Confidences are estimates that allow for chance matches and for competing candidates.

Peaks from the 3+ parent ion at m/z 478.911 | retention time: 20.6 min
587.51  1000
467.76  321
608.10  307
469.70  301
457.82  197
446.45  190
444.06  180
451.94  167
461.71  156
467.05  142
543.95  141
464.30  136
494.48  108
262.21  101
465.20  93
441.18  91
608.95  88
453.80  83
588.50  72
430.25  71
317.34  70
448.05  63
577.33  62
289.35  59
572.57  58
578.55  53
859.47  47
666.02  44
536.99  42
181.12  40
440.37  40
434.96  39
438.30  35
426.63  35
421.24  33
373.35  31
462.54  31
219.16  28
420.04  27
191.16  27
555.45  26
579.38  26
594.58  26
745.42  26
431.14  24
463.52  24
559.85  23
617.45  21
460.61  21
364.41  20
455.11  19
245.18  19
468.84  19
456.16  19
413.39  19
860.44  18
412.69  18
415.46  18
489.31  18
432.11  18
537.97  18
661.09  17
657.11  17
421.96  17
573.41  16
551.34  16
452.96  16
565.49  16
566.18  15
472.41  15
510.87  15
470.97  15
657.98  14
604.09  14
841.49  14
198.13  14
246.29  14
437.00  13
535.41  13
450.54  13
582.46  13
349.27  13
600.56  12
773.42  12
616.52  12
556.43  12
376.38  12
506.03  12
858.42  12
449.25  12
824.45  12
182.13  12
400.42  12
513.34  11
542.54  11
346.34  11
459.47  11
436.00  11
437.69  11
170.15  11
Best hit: NM(ox)SVKPANLM(ox)AAR
Confidence in the match: 99%
Other possibilities: -
Mods: oxidation on M2 and oxidation on M10; Theoretical neutral mass: 1433.7119 Da; Intensity explained: 31%; Bonds covered: 8 of 12; Source protein: Mitochondrial carrier-like protein 2 (CGI_10005407, K1RP69); Position in protein: 240-252; Organism: Magallana gigas
Peak identities: 317.34 (y_3), 464.30 (y_4), 577.33 (y_5), 859.47 (y_8), 494.48 (y_9^2+), 543.95 (y_10^2+), 587.51 (y_11^2+), 441.18 (y_12^3+), 262.21 (b_2), 559.85 (b_10^2+), 860.44 (y_8 iso1)

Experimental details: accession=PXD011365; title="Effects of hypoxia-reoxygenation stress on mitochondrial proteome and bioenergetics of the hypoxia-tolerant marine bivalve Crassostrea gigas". Organism of origin: Magallana gigas. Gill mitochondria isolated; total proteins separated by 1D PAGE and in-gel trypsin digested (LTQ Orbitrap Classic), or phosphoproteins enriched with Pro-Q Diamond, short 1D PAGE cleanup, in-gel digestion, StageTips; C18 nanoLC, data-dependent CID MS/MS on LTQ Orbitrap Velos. Sample conditions: material: gill mitochondria; extract: phosphoprotein-enriched mitochondrial proteins. Proteins were proteolysed with trypsin. Fragmentation method: CID. Fragment masses are of low resolution, good to about 0.5 m/z.